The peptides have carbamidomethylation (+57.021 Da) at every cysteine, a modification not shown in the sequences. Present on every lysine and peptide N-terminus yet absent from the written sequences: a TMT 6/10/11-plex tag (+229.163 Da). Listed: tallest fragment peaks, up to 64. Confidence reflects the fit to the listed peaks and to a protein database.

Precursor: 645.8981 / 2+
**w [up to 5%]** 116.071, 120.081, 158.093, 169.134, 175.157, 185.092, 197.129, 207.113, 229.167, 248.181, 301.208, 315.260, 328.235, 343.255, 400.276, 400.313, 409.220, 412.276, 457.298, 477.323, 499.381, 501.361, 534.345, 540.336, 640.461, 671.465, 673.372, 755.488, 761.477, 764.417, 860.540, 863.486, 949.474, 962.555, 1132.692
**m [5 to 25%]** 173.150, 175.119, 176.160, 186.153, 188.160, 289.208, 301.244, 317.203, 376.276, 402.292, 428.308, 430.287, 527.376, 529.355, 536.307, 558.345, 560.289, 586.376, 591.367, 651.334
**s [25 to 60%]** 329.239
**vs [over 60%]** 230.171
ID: VVVIDCK (99%)
Calculated mass: 1289.7783 Da
Precursor error: +2.6 ppm
Residues whose order the peaks leave open: none
Fragment ions: y1 +K 376.276 | y2 +C 536.307 | y3 +D 651.334 | y4 +I 764.417 | y5 +V 863.486 | y6 +V 962.555 | b1 +V 329.239 | b2 +V 428.308 | b3 +V 527.376 | b4 +I 640.461 | b5 +D 755.488 | a1 301.244 | a2 400.313 | a3 499.381 | cleaved tag 230.171
Probably co-isolated: SLVGLGGTK/2 at m/z 645.41, with b2 430.287 | y2 477.323 | b3 529.355 | y3 534.345 | b4 586.376 | y4 591.367 | y6 761.477 | y7 860.540

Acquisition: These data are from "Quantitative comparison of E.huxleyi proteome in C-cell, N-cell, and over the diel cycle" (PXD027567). In terms of species, the sample is from Emiliania huxleyi. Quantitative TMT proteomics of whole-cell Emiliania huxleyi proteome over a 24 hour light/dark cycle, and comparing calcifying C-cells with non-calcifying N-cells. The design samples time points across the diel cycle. The protease here was trypsin. Mass spectrometer Q Exactive HF, fragmentation HCD.